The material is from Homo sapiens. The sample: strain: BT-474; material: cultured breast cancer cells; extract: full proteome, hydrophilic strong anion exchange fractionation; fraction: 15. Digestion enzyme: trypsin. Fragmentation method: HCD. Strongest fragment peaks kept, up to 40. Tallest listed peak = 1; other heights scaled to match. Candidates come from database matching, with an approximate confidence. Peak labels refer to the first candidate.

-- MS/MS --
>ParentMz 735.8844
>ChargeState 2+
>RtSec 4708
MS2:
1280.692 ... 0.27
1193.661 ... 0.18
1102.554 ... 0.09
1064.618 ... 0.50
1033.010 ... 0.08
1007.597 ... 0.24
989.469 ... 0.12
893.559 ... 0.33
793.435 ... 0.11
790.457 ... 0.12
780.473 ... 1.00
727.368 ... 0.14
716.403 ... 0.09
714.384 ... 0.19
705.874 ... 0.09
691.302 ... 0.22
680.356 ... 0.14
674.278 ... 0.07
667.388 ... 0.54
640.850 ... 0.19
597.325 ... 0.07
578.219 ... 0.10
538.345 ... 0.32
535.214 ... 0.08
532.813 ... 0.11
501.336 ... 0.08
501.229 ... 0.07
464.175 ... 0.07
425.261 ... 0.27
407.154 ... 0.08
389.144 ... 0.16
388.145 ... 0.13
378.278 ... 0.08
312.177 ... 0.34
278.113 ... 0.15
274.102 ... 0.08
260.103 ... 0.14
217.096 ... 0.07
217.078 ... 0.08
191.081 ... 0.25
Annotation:
| m/z | ion |
|---|---|
| 312.177 | y2 +HR |
| 425.261 | y3 +L |
| 538.345 | y4 +L |
| 667.388 | y5 +E |
| 780.473 | y6 +L |
| 893.559 | y7 +I |
| 1007.597 | y8 +N |
| 1064.618 | y9 +G |
| 532.813 | y9²⁺ |
| 1193.661 | y10 +E |
| 1280.692 | y11 +S |
| 640.850 | y11²⁺ |
| 191.081 | b1 +(+43.01)-F |
| 278.113 | b2 +S |
| 407.154 | b3 +E |
| 464.175 | b4 +G |
| 578.219 | b5 +N |
| 691.302 | b6 +I |
| 260.103 | b2-H2O |
| 389.144 | b3-H2O |
| 674.278 | b6-NH3 |
| 727.368 | parent-NH3²⁺ |
| 274.102 | int SEG |
| 388.145 | int SEGN |
ID: (+43.01)-FSEGNILELLHR
Confidence: very high, 99%
Mods: carbamylation on the N-terminus | Mass error: -5.7 ppm | Explained intensity: 79% | Protein: Condensin complex subunit 3 (NCAPG, Q9BPX3) | Location: 276-287 | Order not fixed by the main ion series: H11-R12